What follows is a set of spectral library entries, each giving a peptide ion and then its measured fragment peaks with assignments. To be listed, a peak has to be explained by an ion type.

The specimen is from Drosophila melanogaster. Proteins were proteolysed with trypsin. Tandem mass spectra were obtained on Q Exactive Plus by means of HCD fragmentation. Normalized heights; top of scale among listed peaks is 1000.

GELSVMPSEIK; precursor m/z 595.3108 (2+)
84.081|99 (immonium K-NH3)
86.097|1000 (immonium L/I)
102.055|118 (immonium E)
129.103|205 (y1-H2O)
130.087|95 (y1-NH3)
147.113|291 (y1)
159.077|154 (a2)
183.113|109 (internal LS-H2O)
187.072|359 (b2)
201.124|139 (internal LS)
300.156|119 (b3)
387.188|79 (b4)
573.325|356 (y5)
704.366|325 (y6)
801.378|94 (b8)
803.435|210 (y7)
890.465|391 (y8)
1003.541|108 (y9)
Reliability: 99%

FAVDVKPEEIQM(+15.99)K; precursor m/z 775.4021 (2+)
120.081|281 (immonium F)
129.103|1000 (y1-H2O)
147.113|278 (y1)
191.118|221 (a2)
219.113|585 (b2)
294.149|223 (y2)
433.209|777 (b4)
504.283|205 (a5)
532.277|303 (b5)
826.431|347 (y7-CH4SO)
890.429|971 (y7)
1018.527|316 (y8)
Reliability: 99%